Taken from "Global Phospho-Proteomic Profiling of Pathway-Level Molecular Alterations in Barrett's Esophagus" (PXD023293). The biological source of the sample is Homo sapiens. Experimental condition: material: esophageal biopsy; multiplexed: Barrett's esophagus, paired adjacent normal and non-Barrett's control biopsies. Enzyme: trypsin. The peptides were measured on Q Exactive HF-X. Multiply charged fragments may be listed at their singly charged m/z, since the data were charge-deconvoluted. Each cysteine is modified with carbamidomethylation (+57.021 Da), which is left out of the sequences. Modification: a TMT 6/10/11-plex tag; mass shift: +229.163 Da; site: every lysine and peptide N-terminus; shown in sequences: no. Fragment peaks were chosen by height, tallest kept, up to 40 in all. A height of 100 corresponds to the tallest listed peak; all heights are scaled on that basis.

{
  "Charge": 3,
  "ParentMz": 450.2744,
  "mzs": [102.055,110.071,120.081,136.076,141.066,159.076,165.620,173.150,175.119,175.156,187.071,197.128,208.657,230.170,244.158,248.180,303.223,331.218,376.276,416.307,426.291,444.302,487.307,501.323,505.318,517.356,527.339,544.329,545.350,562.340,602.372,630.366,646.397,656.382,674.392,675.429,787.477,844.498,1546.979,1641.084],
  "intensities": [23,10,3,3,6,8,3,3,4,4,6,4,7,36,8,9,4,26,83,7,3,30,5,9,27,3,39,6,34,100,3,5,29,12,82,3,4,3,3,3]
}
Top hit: TITELGEK (99%)
Modified residues: only the fixed ones
Formula: C54[13C]8H107N11[15N]2O19
Theoretical neutral mass: 1347.8015 Da
Precursor mass error: -0.1 ppm
Cleavages seen: 7 of 7
Species: Homo sapiens
Precursor neutral mass: 1347.801 Da
Order not shown by the fragments: none
Peaks accounted for: {"y3": 562.340, "y1": 376.276, "b4": 674.392, "b3-H2O": 527.339, "whole tag": 230.170, "b3": 545.350, "b2": 444.302, "a4": 646.397, "y2": 505.318, "b1": 331.218, "Imm-E": 102.055, "b4-H2O": 656.382, "y2-H2O^2+": 244.158, "internal GE-CO": 159.076, "a2": 416.307, "y3-H2O": 544.329, "internal GE": 187.071, "y2-H2O": 487.307, "a1": 303.223, "b5": 787.477, "b2-H2O": 426.291, "y4": 675.429, "b6": 844.498, "a3": 517.356}